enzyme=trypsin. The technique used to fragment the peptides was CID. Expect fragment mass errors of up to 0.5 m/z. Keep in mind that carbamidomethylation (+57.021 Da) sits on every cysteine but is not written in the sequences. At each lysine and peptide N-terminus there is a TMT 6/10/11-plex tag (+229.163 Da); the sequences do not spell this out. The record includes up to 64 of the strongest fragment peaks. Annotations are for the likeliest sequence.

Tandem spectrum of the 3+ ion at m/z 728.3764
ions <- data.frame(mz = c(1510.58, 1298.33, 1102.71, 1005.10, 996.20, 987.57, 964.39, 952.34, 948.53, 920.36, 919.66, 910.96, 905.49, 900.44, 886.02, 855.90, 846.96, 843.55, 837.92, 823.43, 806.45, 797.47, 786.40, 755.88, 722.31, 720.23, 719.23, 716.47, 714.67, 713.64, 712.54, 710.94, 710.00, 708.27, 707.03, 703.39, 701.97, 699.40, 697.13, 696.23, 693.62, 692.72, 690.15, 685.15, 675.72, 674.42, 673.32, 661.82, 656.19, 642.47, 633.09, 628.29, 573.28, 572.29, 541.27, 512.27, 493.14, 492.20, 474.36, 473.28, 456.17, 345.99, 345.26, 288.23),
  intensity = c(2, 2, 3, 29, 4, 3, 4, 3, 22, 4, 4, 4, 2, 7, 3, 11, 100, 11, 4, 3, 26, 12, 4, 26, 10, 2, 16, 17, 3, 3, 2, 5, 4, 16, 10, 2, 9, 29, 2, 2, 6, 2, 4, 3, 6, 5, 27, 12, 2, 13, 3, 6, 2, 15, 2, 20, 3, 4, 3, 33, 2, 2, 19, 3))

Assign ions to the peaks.
y2 = 288.23, y3 = 345.26, y4-NH3 = 456.17, y4 = 473.28, y4 isotope = 474.36, b4 = 512.27, y5 = 572.29, y5 isotope = 573.28, b11++ = 642.47, b12-H2O++ = 661.82, y6 = 673.32, y6 isotope = 674.42, b13++ = 699.40, b6 = 708.27, prec-H2O+++ = 722.31, b14++ = 755.88, y7 = 786.40, b15-H2O++ = 797.47, b15++ = 806.45, b7 = 823.43, y8 = 843.55, b16-H2O++ = 846.96, b16++ = 855.90, y9 = 900.44, b17-H2O++ = 910.96, b18++ = 948.53, b8 = 952.34, y10 = 987.57, b19++ = 1005.10, b14 = 1510.58

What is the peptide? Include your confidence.
GGPAPVDEEDSGGLTVQGLR
P(correct): 0.99

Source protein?
E3 ubiquitin-protein ligase ZNF598 (Znf598, Q80YR4), residues 540 to 559.

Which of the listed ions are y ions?
y2, y3, y4, y5, y6, y7, y8, y9 and y10.

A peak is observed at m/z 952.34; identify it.
m/z 952.34 is assigned as b8, that is, the first 8 residues (GGPAPVDE), charge 1+.

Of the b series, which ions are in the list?
b4, b6, b7, b8, b11, b13, b14, b15, b16, b18 and b19.